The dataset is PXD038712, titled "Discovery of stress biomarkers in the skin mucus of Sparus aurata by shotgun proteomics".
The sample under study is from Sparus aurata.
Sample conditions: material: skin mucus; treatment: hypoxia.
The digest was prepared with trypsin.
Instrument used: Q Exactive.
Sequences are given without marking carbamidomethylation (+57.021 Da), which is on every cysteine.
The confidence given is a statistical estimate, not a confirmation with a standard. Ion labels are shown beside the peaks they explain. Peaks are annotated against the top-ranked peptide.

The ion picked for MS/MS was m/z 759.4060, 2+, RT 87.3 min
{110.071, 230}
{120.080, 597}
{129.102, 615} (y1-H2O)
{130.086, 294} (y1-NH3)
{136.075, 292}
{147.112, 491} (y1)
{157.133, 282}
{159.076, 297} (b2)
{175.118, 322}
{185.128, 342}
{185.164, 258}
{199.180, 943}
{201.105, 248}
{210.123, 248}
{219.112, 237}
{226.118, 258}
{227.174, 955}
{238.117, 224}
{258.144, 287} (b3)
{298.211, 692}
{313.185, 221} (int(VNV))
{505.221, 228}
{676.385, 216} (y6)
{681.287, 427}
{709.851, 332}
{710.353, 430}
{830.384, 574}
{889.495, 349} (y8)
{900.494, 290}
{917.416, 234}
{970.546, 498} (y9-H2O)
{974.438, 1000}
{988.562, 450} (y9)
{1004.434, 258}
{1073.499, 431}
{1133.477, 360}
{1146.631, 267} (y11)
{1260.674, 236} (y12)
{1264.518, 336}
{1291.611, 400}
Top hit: SAVNSAVNVSDLTLK (0.90)
Modifications: none | Monoisotopic mass: 1516.8097 Da | Share of listed intensity explained: 27% | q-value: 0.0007 | Protein: Plakophilin 1 (PKP1, A0A671YI06) | Protein positions: 235-249 | Organism: Sparus aurata | Precursor neutral mass: 1516.797 Da | Cleavage: one end was not made by the enzyme